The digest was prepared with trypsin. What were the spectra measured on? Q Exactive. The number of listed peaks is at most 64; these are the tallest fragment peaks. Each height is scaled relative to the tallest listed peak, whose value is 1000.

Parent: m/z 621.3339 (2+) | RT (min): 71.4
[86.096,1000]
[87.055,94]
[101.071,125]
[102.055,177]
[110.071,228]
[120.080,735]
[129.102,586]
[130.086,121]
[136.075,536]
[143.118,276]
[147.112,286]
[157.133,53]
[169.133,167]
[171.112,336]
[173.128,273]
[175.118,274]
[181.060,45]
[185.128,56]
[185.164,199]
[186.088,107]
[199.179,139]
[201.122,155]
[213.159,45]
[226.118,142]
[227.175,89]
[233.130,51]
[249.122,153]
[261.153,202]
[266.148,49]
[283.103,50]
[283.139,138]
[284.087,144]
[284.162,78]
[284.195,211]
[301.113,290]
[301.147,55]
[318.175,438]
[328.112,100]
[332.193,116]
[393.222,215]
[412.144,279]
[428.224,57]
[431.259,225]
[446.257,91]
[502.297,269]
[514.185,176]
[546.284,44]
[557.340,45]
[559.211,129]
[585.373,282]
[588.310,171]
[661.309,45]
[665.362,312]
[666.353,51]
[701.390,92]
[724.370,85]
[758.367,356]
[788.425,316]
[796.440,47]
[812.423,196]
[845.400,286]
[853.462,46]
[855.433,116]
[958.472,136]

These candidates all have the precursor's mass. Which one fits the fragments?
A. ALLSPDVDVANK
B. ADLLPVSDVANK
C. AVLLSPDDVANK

Option: C; peptide: AVLLSPDDVANK. Tally of matched b and y ions: 6 for A, 5 for B and 11 for C.

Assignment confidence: good
Explained peaks: imm. L/I 86.096, imm. N 87.055, y1-H2O 129.102, y1-NH3 130.086, a2 143.118, y1 147.112, b2 171.112, y2 261.153, b3 284.195, internal PDD 328.112, y3 332.193, y4 431.259, y5 546.284, y6 661.309, y7 758.367, y8 845.400, y9 958.472